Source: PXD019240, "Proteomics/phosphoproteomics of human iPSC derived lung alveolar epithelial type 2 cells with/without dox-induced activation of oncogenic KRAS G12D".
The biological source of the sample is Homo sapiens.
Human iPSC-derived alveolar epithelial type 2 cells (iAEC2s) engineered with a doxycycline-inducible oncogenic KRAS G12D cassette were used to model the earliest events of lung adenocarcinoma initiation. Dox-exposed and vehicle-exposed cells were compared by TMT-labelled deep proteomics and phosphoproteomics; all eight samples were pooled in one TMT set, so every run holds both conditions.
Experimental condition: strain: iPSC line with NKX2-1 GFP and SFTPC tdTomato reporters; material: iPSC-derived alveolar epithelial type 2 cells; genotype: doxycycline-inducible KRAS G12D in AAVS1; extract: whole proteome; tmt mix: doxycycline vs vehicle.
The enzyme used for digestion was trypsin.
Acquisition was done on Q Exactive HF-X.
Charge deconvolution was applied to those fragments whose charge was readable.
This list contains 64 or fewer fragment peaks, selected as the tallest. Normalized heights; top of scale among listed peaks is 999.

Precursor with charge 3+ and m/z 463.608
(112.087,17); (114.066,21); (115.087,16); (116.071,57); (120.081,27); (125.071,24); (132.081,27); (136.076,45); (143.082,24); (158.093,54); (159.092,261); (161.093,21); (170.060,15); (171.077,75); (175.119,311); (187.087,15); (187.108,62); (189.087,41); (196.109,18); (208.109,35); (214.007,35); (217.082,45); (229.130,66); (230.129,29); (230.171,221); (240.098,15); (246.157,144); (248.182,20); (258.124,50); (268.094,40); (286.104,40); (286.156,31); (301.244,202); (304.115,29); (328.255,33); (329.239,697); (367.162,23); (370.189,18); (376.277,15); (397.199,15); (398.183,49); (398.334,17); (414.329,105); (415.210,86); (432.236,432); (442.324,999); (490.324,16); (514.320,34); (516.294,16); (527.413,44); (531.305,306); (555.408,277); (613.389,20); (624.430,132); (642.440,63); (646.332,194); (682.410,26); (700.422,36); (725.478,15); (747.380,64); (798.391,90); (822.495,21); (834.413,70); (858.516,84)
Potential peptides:
- [TMT6plex]-VLISTDVWAR | firm, 99%
PTMs: a TMT 6/10/11-plex tag on the N-terminus; Molecular formula: C61[13C]4H106N15[15N]O17; Calculated monoisotopic mass: 1387.8026 Da; Matched intensity: 85%; Backbone bonds with an ion: 9 of 9; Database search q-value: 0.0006; Organism: Homo sapiens
Interpreted peaks: 112.09 = imm(R-17); 158.09 = y1-17; 159.09 = imm(W); 161.09 = internal ST-28; 171.08 = internal ST-18; 175.12 = y1; 189.09 = internal ST; 208.11 = y3-17(2+); 217.08 = internal TD; 229.13 = y2-17; 230.13 = internal WA-28; 230.17 = whole tag; 246.16 = y2; 258.12 = internal WA; 286.10 = internal STD-18; 286.16 = internal VW; 301.24 = a1; 304.12 = internal STD; 329.24 = b1; 414.33 = a2; 415.21 = y3-17; 432.24 = y3; 442.32 = b2; 527.41 = a3; 531.31 = y4; 555.41 = b3; 624.43 = b4-18; 642.44 = b4; 646.33 = y5; 725.48 = b5-18; 747.38 = y6; 834.41 = y7; 858.52 = b6